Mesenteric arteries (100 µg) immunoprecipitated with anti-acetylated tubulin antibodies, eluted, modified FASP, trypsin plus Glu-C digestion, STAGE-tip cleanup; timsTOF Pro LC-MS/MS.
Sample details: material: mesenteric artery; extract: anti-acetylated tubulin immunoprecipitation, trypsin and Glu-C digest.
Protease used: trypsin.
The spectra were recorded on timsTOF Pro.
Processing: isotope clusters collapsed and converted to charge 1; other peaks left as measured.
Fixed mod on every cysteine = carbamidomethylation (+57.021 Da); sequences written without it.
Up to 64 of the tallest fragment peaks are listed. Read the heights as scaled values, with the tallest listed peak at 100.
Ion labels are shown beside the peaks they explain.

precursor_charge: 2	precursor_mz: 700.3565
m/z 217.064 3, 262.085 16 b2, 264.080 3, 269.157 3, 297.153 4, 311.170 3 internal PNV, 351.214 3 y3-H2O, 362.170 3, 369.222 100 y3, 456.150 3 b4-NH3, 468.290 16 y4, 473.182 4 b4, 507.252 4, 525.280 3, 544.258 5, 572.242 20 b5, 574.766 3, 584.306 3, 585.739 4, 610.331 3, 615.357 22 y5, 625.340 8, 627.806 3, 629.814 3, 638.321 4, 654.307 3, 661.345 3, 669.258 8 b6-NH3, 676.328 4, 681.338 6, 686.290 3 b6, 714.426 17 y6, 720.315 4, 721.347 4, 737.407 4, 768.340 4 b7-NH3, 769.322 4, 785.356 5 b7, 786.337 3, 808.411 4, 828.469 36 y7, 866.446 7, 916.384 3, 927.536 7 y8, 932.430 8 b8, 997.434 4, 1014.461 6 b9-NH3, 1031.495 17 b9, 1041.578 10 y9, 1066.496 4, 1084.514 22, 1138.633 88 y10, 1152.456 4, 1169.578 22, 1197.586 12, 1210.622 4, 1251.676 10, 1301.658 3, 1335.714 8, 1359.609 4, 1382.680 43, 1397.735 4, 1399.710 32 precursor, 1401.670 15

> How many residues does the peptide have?
12 residues long.

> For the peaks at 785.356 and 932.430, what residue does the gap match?
The match is phenylalanine (F): gap 147.074, residue mass 147.068.

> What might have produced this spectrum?
M[Oxidation]NPNVNVFVPPR - 99%

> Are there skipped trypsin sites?
The peptide contains none.

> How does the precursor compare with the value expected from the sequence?
Calculated m/z: 700.3612; error: -6.7 ppm.